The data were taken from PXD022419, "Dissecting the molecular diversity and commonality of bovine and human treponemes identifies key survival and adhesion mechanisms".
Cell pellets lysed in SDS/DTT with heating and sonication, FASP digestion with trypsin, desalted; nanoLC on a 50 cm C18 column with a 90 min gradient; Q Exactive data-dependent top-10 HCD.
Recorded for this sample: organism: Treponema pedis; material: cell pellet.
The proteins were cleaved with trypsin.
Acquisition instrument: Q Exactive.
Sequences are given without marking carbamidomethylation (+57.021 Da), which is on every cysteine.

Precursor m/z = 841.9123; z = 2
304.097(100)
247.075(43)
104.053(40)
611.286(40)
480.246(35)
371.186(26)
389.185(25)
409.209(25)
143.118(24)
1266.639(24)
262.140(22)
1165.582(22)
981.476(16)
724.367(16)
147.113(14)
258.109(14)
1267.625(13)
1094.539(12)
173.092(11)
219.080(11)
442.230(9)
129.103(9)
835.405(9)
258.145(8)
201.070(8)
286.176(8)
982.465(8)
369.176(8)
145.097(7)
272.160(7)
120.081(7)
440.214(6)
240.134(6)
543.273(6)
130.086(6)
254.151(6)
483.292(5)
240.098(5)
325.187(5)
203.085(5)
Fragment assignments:
ion	m/z
immonium M	104.05
immonium F	120.08
y1-H2O+	129.10
y1-NH3+	130.09
internal TA-CO	145.10
y1+	147.11
internal TA	173.09
internal MA	203.09
a2+	219.08
internal EQ-H2O	240.10
b2+	247.08
internal GIT-H2O	254.15
internal EQ	258.11
y2+	262.14
internal GIT	272.16
internal ITA	286.18
b3+	304.10
y3+	409.21
internal ALEQ	442.23
y4+	480.25
y5+	611.29
y6+	724.37
y7-NH3+	835.41
y8+	981.48
y11+	1266.64
Peptide matches:
- MDGITALEQIMAFDK [almost certain]
Mods: none
Monoisotopic mass: 1681.8055 Da
Backbone bonds with an ion: 10 of 14
Precursor neutral mass: 1681.810 Da
Residues whose order the peaks leave open: M1-D2, T5-L7, E8-Q9